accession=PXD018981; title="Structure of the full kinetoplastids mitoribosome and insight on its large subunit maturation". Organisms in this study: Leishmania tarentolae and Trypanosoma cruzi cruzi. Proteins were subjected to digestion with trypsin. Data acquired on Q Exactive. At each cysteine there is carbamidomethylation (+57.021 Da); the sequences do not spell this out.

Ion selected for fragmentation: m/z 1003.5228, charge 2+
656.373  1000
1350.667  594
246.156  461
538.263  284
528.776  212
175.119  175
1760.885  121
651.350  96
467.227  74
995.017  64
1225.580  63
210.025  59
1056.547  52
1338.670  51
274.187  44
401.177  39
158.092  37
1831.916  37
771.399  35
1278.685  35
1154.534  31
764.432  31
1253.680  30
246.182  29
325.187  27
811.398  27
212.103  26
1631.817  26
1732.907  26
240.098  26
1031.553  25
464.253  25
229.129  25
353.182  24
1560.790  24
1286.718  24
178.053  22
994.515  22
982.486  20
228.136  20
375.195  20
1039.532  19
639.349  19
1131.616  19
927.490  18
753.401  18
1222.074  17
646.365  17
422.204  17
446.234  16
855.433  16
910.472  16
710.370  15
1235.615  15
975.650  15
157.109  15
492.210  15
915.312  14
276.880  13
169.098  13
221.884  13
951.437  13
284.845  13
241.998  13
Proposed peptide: [Gln->pyro-Glu]-QQLNALLADERDPLAEAR
Confidence in the match: very strong, 99%
Other contenders: none found
Mods: cyclisation to pyroglutamate on the N-terminus | Formula: C85H140N26O30 | Calculated mass: 2005.0229 Da | Mass error: +4.1 ppm | Cleavages seen: 13 of 17 | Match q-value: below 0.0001 | Measured neutral mass: 2005.031 Da | Order not shown by the fragments: Q1-Q2, A8-D9, E10-R11, P13-L14
What each peak is:
656.373  1000 <y6>
1350.667  594 <b12>
246.156  461 <y2>
538.263  284 <b5>
528.776  212 <y9(2+)>
175.119  175 <y1>
1760.885  121 <b16>
651.350  96 <b6>
467.227  74 <b4>
995.017  64 <precursor-NH3(2+)>
1225.580  63 <y11-NH3>
210.025  59 <unassigned>
1056.547  52 <y9>
1338.670  51 <y12-NH3>
274.187  44 <unassigned>
401.177  39 <int DER>
158.092  37 <y1-NH3>
1831.916  37 <b17>
771.399  35 <y7>
1278.685  35 <unassigned>
1154.534  31 <y10-NH3>
764.432  31 <b7>
1253.680  30 <unassigned>
246.182  29 <unassigned>
325.187  27 <a3>
811.398  27 <unassigned>
212.103  26 <a2>
1631.817  26 <unassigned>
1732.907  26 <unassigned>
240.098  26 <b2>
1031.553  25 <unassigned>
464.253  25 <unassigned>
229.129  25 <y2-NH3>
353.182  24 <b3>
1560.790  24 <b14>
1286.718  24 <unassigned>
178.053  22 <unassigned>
994.515  22 <precursor-H2O(2+)>
982.486  20 <unassigned>
228.136  20 <int LN>
375.195  20 <y3>
1039.532  19 <unassigned>
639.349  19 <y6-NH3>
1131.616  19 <unassigned>
927.490  18 <unassigned>
753.401  18 <unassigned>
1222.074  17 <unassigned>
646.365  17 <unassigned>
422.204  17 <unassigned>
446.234  16 <y4>
855.433  16 <unassigned>
910.472  16 <y8-NH3>
710.370  15 <unassigned>
1235.615  15 <unassigned>
975.650  15 <unassigned>
157.109  15 <y1-H2O>
492.210  15 <unassigned>
915.312  14 <unassigned>
276.880  13 <unassigned>
169.098  13 <unassigned>
221.884  13 <unassigned>
951.437  13 <unassigned>
284.845  13 <unassigned>
241.998  13 <unassigned>